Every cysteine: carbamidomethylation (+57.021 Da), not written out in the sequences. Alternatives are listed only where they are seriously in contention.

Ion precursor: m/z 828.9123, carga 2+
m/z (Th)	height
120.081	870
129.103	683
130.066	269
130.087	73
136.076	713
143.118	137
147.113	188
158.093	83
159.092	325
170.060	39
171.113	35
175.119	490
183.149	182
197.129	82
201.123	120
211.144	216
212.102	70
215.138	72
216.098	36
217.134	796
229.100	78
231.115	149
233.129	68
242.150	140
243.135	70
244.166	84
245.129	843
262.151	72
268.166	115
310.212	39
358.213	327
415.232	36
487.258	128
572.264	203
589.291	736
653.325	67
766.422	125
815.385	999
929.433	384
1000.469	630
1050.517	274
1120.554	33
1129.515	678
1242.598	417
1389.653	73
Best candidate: GLPFLEANPEPWMR
Assignment confidence: confident, 99%
Explained intensity: 75%; Precursor neutral mass: 1655.810 Da
What each peak is: y1 at 175.119, y4 at 589.291, y6 at 815.385, y7 at 929.433, y8 at 1000.469, y9 at 1129.515, y10 at 1242.598, y11 at 1389.653, b2 at 171.113, b3 at 268.166, b4 at 415.232, y1-NH3 at 158.093, y4-NH3 at 572.264, b10-H2O at 1050.517, a2 at 143.118, internal LP-CO at 183.149, internal LP at 211.144, internal NP at 212.102, internal LE-CO at 215.138, internal PF-CO at 217.134, internal LE at 243.135, internal PF at 245.129, internal LPF at 358.213, internal PFLE at 487.258, imm F at 120.081, imm W at 159.092

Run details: Origin (species): Arabidopsis thaliana. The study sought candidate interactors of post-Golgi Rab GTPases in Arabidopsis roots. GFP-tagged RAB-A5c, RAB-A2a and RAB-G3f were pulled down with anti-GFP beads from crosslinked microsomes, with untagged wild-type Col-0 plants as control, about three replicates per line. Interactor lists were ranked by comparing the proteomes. Digestion: trypsin. Mass spectrometer used: Q Exactive.